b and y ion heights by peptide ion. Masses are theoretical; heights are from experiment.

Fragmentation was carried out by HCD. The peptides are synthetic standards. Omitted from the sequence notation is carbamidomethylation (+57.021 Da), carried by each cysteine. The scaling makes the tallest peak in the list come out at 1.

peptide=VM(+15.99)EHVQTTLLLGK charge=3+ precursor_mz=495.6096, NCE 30
  147.1128 = 0.200 y1
  204.1343 = 0.630 y2
  247.1111 = 0.080 b2
  257.1099 = 0.050 b4(2+)
  306.6441 = 0.030 b5(2+)
  317.2183 = 0.460 y3
  322.7207 = 0.010 y6(2+)
  370.6734 = 0.190 b6(2+)
  376.1537 = 0.030 b3
  421.1973 = 0.050 b7(2+)
  430.3024 = 0.390 y4
  471.7211 = 0.040 b8(2+)
  513.2126 = 0.420 b4
  528.2631 = 0.010 b9(2+)
  543.3865 = 0.340 y5
  555.3375 = 0.270 y10(2+)
  612.2810 = 0.170 b5
  619.8588 = 0.200 y11(2+)
  644.4341 = 0.270 y6
  693.3765 = 1.000 y12(2+)
  740.3396 = 0.100 b6
  745.4818 = 0.400 y7
  841.3873 = 0.040 b7
  873.5404 = 0.190 y8
  942.4349 = 0.080 b8
  972.6088 = 0.130 y9
  1055.5190 = 0.070 b9
  1109.6677 = 0.010 y10
  1168.6030 = 0.040 b10

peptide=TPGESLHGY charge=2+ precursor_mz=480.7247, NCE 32
  182.0812 = 0.050 y1
  199.1077 = 0.110 b2
  239.1026 = 0.100 y2
  256.1292 = 0.030 b3
  361.6770 = 0.050 b7(2+)
  376.1616 = 0.270 y3
  385.1718 = 0.020 b4
  390.1878 = 0.030 b8(2+)
  430.2009 = 1.000 y8(2+)
  489.2456 = 0.030 y4
  576.2776 = 0.100 y5
  585.2878 = 0.030 b6
  705.3203 = 0.080 y6
  762.3417 = 0.510 y7
  859.3945 = 0.120 y8

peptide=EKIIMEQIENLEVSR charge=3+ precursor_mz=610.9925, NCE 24
  175.1190 = 0.060 y1
  258.1448 = 0.075 b2
  262.1510 = 0.224 y2
  302.1767 = 0.075 y5(2+)
  359.1981 = 0.075 y6(2+)
  361.2194 = 0.448 y3
  371.2289 = 0.104 b3
  372.7017 = 0.015 b6(2+)
  423.7194 = 0.075 y7(2+)
  436.7310 = 0.179 b7(2+)
  480.2614 = 0.104 y8(2+)
  484.3130 = 0.194 b4
  490.2620 = 1.000 y4
  493.2730 = 0.075 b8(2+)
  544.2908 = 0.075 y9(2+)
  557.7943 = 0.090 b9(2+)
  603.3461 = 0.388 y5
  608.8120 = 0.045 y10(2+)
  614.8157 = 0.149 b10(2+)
  671.3578 = 0.119 b11(2+)
  674.3323 = 0.090 y11(2+)
  717.3890 = 0.970 y6
  730.8743 = 0.015 y12(2+)
  735.8791 = 0.015 b12(2+)
  744.3961 = 0.149 b6
  846.4316 = 0.925 y7
  872.4546 = 0.612 b7
  959.5156 = 0.269 y8
  985.5387 = 0.194 b8
  1087.5742 = 0.030 y9
  1114.5813 = 0.104 b9
  1228.6241 = 0.075 b10